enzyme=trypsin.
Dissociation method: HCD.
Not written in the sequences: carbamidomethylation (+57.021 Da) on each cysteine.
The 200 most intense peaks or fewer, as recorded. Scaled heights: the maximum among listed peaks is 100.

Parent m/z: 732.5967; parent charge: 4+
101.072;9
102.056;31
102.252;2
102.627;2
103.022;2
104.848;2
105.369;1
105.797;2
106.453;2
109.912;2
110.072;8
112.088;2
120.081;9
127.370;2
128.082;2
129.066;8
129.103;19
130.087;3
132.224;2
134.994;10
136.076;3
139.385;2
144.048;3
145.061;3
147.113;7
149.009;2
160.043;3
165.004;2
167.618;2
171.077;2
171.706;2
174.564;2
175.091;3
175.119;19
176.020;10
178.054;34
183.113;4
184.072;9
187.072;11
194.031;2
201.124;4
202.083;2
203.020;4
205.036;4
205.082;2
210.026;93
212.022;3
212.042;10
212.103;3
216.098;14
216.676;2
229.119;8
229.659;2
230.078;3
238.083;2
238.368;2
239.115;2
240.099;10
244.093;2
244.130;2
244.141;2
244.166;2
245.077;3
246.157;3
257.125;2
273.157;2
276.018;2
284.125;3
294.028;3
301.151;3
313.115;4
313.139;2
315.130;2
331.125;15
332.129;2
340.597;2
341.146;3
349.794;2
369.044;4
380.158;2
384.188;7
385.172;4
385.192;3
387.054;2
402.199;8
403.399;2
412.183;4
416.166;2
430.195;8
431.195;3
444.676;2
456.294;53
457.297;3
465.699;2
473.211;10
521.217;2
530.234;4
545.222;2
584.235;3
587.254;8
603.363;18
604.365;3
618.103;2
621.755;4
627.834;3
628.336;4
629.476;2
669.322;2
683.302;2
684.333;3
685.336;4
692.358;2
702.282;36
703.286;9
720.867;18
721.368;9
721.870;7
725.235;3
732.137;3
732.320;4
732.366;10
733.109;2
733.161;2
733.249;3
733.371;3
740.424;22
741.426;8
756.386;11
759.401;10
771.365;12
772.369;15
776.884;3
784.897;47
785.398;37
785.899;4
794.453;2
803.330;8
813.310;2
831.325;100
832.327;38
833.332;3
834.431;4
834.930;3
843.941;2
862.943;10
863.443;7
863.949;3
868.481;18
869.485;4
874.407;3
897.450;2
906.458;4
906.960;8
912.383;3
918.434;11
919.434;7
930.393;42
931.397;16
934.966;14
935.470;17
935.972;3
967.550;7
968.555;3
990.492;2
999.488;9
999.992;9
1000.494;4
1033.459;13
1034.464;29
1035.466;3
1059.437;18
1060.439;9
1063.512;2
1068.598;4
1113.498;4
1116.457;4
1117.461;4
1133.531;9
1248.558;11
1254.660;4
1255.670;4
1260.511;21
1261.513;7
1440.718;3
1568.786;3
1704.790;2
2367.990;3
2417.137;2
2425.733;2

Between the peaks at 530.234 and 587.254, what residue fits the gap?
For a gap of 57.020, the match is glycine (G), with residue mass 57.021.

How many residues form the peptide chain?
30 residues.

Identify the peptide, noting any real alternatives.
RSGGDGGDEVEGSGVGAGEGETVQHFPLAR - 0.99

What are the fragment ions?
y1 = 175.119; y2 = 246.157; y4 = 456.294; y5 = 603.363; y6 = 740.424; y7 = 868.481; y8 = 967.550; y9 = 1068.598; y11 = 1254.660; y11²⁺ = 627.834; y12²⁺ = 692.358; y13 = 1440.718; y13²⁺ = 720.867; y14²⁺ = 756.386; y15 = 1568.786; y15²⁺ = 784.897; y16²⁺ = 834.431; y17²⁺ = 862.943; y18²⁺ = 906.458; y19²⁺ = 934.966; y20²⁺ = 999.488; b2 = 244.141; b5 = 473.211; b6 = 530.234; b7 = 587.254; b8 = 702.282; b9 = 831.325; b9²⁺ = 416.166; b10 = 930.393; b10²⁺ = 465.699; b11 = 1059.437; b12 = 1116.457; b14 = 1260.511; y18-H2O²⁺ = 897.450; y20-H2O²⁺ = 990.492; b9-H2O = 813.310; b10-H2O = 912.383; b11-H2O²⁺ = 521.217; b14-H2O²⁺ = 621.755; a9 = 803.330; int. GA = 129.066; int. SG = 145.061; int. TV-H2O = 183.113; int. SGG-H2O = 184.072; int. EG = 187.072; int. TV = 201.124; int. SGG = 202.083; int. EV = 229.119; int. GGD = 230.078; int. GEG = 244.093; int. SGV = 244.130; int. DE = 245.077; int. GSGV = 301.151; int. GAGE = 315.130; int. EGSG = 331.125; Imm-Q = 101.072; Imm-E = 102.056; Imm-H = 110.072; Imm-R-NH3 = 112.088; Imm-F = 120.081; int. EGSG isotope = 332.129; y4 isotope = 457.297; y5 isotope = 604.365; y11²⁺ isotope = 628.336; b8 isotope = 703.286; y13²⁺ isotope = 721.368; y13²⁺ 2nd isotope = 721.870; y6 isotope = 741.426; y15²⁺ isotope = 785.398; y15²⁺ 2nd isotope = 785.899; b9 isotope = 832.327; b9 2nd isotope = 833.332; y16²⁺ isotope = 834.930; y17²⁺ isotope = 863.443; y17²⁺ 2nd isotope = 863.949; y7 isotope = 869.485; y18²⁺ isotope = 906.960; b10 isotope = 931.397; y19²⁺ isotope = 935.470; y19²⁺ 2nd isotope = 935.972; y8 isotope = 968.555; y20²⁺ isotope = 999.992; y20²⁺ 2nd isotope = 1000.494; b11 isotope = 1060.439; b12 isotope = 1117.461; y11 isotope = 1255.670; b14 isotope = 1261.513

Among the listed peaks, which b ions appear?
b2, b5, b6, b7, b8, b9, b10, b11, b12 and b14.

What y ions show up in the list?
y1, y2, y4, y5, y6, y7, y8, y9, y11, y12, y13, y14, y15, y16, y17, y18, y19 and y20.